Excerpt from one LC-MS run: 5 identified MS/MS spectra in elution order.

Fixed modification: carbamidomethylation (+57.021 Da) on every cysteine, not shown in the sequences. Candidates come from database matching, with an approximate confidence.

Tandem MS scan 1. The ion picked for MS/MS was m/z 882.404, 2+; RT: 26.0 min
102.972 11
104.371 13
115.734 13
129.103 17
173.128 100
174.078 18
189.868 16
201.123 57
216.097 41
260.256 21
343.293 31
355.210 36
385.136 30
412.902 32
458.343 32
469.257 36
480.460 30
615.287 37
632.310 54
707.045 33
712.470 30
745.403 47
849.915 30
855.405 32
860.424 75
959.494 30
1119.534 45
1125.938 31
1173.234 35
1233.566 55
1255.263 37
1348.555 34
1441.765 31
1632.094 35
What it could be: {"SINTDNCVDIYNHAK": "99%"}
Modified residues: only the fixed ones
Cleavages seen: 9 of 14
Annotation:
355.21,y3
469.26,y4
632.31,y5
745.40,y6
860.42,y7
959.49,y8
1119.53,y9
1233.57,y10
201.12,b2
129.10,y1-H2O
615.29,y5-NH3
173.13,a2
216.10,NT internal

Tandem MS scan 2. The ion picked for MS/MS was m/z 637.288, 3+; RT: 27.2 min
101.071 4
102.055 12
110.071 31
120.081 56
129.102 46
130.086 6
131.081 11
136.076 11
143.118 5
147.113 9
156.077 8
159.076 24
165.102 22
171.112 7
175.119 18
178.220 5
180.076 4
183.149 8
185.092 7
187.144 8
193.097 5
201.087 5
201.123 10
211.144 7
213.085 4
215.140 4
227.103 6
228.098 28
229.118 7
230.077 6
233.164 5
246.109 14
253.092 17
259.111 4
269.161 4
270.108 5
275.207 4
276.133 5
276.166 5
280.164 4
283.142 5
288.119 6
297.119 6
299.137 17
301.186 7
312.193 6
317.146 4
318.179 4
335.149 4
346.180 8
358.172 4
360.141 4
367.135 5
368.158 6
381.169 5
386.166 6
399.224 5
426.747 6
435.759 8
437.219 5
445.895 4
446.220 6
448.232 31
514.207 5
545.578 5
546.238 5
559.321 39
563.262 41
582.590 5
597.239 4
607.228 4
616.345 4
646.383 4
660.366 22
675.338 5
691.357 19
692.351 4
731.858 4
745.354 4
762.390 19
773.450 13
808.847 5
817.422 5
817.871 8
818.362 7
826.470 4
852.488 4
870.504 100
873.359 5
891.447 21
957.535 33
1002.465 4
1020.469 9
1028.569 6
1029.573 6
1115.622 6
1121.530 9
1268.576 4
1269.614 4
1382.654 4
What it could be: {"FQHDNFTEEAKDICR": "99%"}
Modified residues: only the fixed ones
Cleavages seen: 12 of 14
Annotation:
175.12,y1
335.15,y2
448.23,y3
563.26,y4
691.36,y5
346.18,y5 2+
762.39,y6
891.45,y7
446.22,y7 2+
1020.47,y8
1121.53,y9
1268.58,y10
1382.65,y11
817.87,y13 2+
545.58,y13 3+
276.13,b2
546.24,y4-NH3
745.35,y6-NH3
437.22,y7-H2O 2+
1002.47,y8-H2O
808.85,y13-H2O 2+
259.11,b2-NH3
386.17,b6-H2O 2+
873.36,b7-NH3
360.14,TEE internal
367.14,HDN internal
514.21,HDNF internal
101.07,Imm-Q
102.06,Imm-E
110.07,Imm-H
120.08,Imm-F

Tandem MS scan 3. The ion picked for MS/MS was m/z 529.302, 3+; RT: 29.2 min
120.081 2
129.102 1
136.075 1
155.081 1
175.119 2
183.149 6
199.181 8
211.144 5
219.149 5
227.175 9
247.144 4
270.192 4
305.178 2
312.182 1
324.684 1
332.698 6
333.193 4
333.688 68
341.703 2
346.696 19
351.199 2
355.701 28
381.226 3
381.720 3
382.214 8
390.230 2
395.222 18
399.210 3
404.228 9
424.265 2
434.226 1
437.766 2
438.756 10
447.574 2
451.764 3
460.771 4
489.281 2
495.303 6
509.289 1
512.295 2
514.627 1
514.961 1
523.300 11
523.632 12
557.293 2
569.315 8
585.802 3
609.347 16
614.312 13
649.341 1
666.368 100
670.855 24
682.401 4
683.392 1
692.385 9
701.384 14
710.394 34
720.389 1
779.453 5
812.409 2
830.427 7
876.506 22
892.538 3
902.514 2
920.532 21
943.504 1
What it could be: {"RLPGANTPLPGLSHR": "99%"}
Modified residues: none
Cleavages seen: 12 of 14
Annotation:
175.12,y1
312.18,y2
399.21,y3
512.30,y4
569.32,y5
666.37,y6
333.69,y6 2+
779.45,y7
390.23,y7 2+
876.51,y8
438.76,y8 2+
489.28,y9 2+
270.19,b2
424.27,b4
495.30,b5
609.35,b6
305.18,b6 2+
710.39,b7
355.70,b7 2+
404.23,b8 2+
920.53,b9
460.77,b9 2+
649.34,y6-NH3
324.68,y6-H2O 2+
381.23,y7-H2O 2+
381.72,y7-NH3 2+
692.39,b7-H2O
346.70,b7-H2O 2+
395.22,b8-H2O 2+
902.51,b9-H2O
451.76,b9-H2O 2+
682.40,a7
892.54,a9
523.30,p-H2O 3+
523.63,p-NH3 3+
155.08,PG internal
183.15,LP-CO internal
211.14,LP internal

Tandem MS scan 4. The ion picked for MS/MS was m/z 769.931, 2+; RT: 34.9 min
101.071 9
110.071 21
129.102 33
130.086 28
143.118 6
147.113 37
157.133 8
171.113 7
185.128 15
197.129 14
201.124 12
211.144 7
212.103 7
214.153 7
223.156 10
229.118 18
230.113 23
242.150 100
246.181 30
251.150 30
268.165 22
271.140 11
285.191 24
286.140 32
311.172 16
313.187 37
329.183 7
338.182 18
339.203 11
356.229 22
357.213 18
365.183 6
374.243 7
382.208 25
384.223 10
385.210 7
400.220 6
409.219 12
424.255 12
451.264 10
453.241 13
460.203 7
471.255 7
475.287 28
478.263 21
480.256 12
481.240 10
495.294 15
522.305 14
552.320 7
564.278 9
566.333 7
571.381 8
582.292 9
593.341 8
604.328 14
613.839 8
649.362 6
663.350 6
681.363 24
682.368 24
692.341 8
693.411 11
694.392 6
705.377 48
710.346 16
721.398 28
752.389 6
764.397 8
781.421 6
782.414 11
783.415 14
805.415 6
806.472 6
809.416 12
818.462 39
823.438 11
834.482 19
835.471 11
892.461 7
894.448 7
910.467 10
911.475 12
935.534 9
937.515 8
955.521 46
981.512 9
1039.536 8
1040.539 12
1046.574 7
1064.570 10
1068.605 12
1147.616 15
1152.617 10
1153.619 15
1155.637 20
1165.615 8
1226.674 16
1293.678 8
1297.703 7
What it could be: {"AGLAASLHLTETQVK": "99%"}
Modified residues: none
Cleavages seen: 12 of 14
Annotation:
147.11,y1
246.18,y2
374.24,y3
475.29,y4
604.33,y5
705.38,y6
818.46,y7
955.52,y8
478.26,y8 2+
1068.61,y9
1155.64,y10
1226.67,y11
613.84,y11 2+
1297.70,y12
649.36,y12 2+
242.15,b3
313.19,b4
384.22,b5
471.26,b6
721.40,b8
834.48,b9
935.53,b10
1064.57,b11
1165.62,b12
1293.68,b13
129.10,y1-H2O
130.09,y1-NH3
356.23,y3-H2O
357.21,y3-NH3
937.52,y8-H2O
453.24,b6-H2O
566.33,b7-H2O
1147.62,b12-H2O
101.07,a2
214.15,a3
285.19,a4
143.12,GL-CO internal
157.13,LA-CO internal
171.11,GL internal
185.13,LA internal
201.12,SL internal
212.10,TQ-H2O internal
223.16,LH-CO internal
230.11,TQ internal
251.15,LH internal
311.17,TQV-H2O internal
329.18,TQV internal
338.18,SLH internal
409.22,ASLH internal
451.26,SLHL internal
460.20,TETQ internal
481.24,HLTE internal
110.07,Imm-H
Probably mixed in: DLGVLQQTPSPAGPR, charge 2, m/z 768.41; its peaks: b2 229.12, b3 286.14, b4 385.21, y7 681.36, y8 782.41, y9 910.47, b10 1039.54

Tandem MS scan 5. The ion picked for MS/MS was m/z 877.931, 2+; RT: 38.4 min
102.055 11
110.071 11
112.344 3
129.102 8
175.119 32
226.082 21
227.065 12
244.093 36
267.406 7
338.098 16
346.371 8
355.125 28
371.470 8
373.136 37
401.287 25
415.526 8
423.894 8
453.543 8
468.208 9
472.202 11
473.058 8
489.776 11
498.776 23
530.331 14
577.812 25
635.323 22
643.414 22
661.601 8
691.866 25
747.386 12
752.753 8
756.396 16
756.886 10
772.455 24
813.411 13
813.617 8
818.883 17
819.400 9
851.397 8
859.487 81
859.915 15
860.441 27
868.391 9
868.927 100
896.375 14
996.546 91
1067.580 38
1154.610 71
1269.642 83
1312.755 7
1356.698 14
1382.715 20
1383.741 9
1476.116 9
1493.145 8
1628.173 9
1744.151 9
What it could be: {"ENELDSAHSEIELLR": "99%"}
Modified residues: none
Cleavages seen: 13 of 14
Annotation:
175.12,y1
401.29,y3
530.33,y4
643.41,y5
772.46,y6
859.49,y7
996.55,y8
498.78,y8 2+
1067.58,y9
1154.61,y10
577.81,y10 2+
1269.64,y11
635.32,y11 2+
1382.72,y12
691.87,y12 2+
756.40,y13 2+
813.41,y14 2+
244.09,b2
373.14,b3
896.38,b8
489.78,y8-H2O 2+
747.39,y13-H2O 2+
226.08,b2-H2O
227.07,b2-NH3
355.13,b3-H2O
468.21,b4-H2O
102.06,a1
868.93,p-H2O 2+
472.20,NELD internal
110.07,Imm-H

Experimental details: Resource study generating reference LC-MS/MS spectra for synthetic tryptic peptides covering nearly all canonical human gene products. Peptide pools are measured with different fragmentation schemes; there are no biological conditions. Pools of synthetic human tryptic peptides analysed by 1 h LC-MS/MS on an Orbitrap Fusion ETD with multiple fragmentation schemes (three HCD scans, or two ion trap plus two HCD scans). Sample conditions: run type: standard. Ions fragmented via HCD. Origin: chemical peptide synthesis.